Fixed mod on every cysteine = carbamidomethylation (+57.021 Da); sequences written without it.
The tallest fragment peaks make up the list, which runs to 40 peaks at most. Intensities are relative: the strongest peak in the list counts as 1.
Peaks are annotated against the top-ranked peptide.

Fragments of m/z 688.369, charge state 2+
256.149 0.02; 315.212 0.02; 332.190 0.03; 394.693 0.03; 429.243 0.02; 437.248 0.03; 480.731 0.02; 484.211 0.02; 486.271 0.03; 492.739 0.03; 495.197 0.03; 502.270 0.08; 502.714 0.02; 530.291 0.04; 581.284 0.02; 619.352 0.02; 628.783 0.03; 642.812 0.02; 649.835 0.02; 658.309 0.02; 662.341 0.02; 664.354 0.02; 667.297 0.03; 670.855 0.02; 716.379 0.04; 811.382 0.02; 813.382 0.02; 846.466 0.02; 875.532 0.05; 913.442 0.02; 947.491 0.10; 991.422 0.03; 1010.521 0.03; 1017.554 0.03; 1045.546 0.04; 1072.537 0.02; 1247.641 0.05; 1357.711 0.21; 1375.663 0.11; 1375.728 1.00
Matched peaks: {"y3 +QGK": 332.190, "y8": 947.491, "y12": 1247.641, "b5": 429.243, "b6 +T": 530.291, "b7 +W": 716.379, "b8-NH3": 813.382, "b9-H2O": 913.442, "prec": 1375.728}
First choice: KGSGVTWNTLQGK (90%)
Mods: none
Molecular formula: C60H98N18O19
Calculated monoisotopic mass: 1374.7256 Da
Bond coverage: 5 of 12
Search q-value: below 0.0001
Precursor neutral mass: 1374.723 Da
Order not fixed by the main ion series: G2-V5, N8-L10, Q11-K13

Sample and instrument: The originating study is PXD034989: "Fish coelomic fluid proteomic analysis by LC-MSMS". Proteins were cut into peptides with trypsin. Spectra from timsTOF Pro.